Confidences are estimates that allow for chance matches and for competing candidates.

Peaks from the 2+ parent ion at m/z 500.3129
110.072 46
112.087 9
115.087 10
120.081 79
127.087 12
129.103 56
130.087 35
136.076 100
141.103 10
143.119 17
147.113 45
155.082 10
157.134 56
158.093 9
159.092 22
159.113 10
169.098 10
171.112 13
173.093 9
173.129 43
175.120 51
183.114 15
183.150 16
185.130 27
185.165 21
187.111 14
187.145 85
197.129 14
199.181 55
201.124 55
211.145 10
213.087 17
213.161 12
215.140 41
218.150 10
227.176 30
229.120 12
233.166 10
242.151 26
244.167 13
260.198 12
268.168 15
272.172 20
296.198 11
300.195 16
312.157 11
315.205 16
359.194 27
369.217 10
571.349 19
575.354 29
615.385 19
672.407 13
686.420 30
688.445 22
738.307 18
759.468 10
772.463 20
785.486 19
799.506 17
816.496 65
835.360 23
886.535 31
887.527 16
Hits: {"ISLAGLNLAK": "confident"}
Modifications: none | Explained intensity: 23% | Cleavages seen: 6 of 9 | Order taken from the database: G5-L8
Labelled peaks: [(129.103, "y1-H2O"), (201.124, "b2"), (147.113, "y1"), (173.129, "a2"), (130.087, "y1-NH3"), (886.535, "y9"), (686.420, "y7"), (615.385, "y6"), (799.506, "y8"), (183.114, "b2-H2O"), (296.198, "b3-H2O"), (218.150, "y2")]

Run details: Species: Triticum aestivum. The sample: material: protoplasts; genotype: transient expression of TaSGT1-GFP; treatment: bait TaSGT1-GFP; time: 16 h after transfection; extract: immunoprecipitation eluate. Protease for the digest: trypsin. Fragmented by HCD.